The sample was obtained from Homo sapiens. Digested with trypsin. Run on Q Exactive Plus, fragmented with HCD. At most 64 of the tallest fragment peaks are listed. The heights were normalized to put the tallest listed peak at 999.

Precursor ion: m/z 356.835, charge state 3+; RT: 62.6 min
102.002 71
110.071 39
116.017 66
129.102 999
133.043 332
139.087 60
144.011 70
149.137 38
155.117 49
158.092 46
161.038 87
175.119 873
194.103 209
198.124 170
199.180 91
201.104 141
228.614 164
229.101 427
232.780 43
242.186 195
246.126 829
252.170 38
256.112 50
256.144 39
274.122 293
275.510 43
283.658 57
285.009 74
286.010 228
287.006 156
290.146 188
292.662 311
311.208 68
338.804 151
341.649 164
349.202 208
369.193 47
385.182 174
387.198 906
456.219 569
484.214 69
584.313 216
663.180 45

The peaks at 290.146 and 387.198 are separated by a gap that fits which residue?
The gap comes to 97.052. The residue that fits is proline (P), residue mass 97.053.

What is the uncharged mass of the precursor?
1067.483 Da, i.e. (m/z − 1.00728) × 3.

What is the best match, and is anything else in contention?
C(+57.02)LIKS(+79.97)PDR (high, 99%)

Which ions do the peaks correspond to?
133.043 (a1), 158.092 (y1-NH3), 175.119 (y1), 194.103 (y3²⁺), 228.614 (y4-H3PO4²⁺), 242.186 (internal IK), 246.126 (a2), 256.112 (b2-H2O), 274.122 (b2), 290.146 (y2), 292.662 (b5-H3PO4²⁺), 349.202 (y6-H3PO4²⁺), 369.193 (b3-H2O), 387.198 (y3), 456.219 (y4-H3PO4)

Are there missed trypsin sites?
n = 1; after K4.

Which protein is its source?
Nuclear pore complex protein Nup98-Nup96 (NUP98, P52948), residues 835 to 842.

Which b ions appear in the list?
b2.

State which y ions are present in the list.
y1, y2 and y3.